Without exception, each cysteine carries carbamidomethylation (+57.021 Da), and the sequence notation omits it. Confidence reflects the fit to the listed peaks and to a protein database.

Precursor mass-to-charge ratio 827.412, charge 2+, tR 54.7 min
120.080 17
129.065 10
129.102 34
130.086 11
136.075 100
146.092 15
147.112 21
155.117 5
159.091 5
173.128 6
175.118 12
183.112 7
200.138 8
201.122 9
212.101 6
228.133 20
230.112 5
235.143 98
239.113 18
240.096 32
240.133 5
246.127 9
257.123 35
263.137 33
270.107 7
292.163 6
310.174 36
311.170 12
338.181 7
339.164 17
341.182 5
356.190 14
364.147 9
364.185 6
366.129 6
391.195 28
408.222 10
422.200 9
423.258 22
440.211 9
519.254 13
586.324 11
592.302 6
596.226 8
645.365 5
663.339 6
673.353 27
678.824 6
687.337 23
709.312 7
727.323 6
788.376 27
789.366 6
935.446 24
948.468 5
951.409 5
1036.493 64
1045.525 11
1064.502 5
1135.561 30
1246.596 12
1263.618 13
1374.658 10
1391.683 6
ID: YVQQVTFDSYLYK (0.99)
Mods: none | Molecular formula: C79H112N16O23 | Theoretical neutral mass: 1652.8086 Da | Share of listed intensity explained: 74% | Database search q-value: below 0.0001 | Protein: Geranylgeranyl diphosphate reductase, chloroplastic (PTTT1_LOCUS1495, A0A8J9T4A5) | Residues: 306-318 | Species: Phaeodactylum tricornutum | Measured neutral mass: 1652.809 Da
Labelled peaks: y1 +K = 147.112; y2 +Y = 310.174; y3 +L = 423.258; y4 +Y = 586.324; y5 +S = 673.353; y6 +D = 788.376; y7 +F = 935.446; y8 +T = 1036.493; y9 +V = 1135.561; y10 +Q = 1263.618; y11 +Q = 1391.683; b2 +YV = 263.137; b3 +Q = 391.195; b4 +Q = 519.254; y1-H2O = 129.102; y1-NH3 = 130.086; y2-H2O = 292.163; y10-NH3 = 1246.596; y11-NH3 = 1374.658; y11-H2O++ = 687.337; a2 = 235.143; int. VT-CO = 173.128; int. VT-H2O = 183.112; int. VQ-CO = 200.138; int. VT = 201.122; int. VQ = 228.133; int. QQ = 257.123; int. VQQ = 356.190; int. TFD = 364.147; int. SYL = 364.185; int. DSY = 366.129; immonium F = 120.080; immonium Y = 136.075

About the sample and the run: The sample was taken from Phaeodactylum tricornutum. Recorded for this sample: material: cells. Digestion was done with trypsin. Instrument | Q Exactive Plus.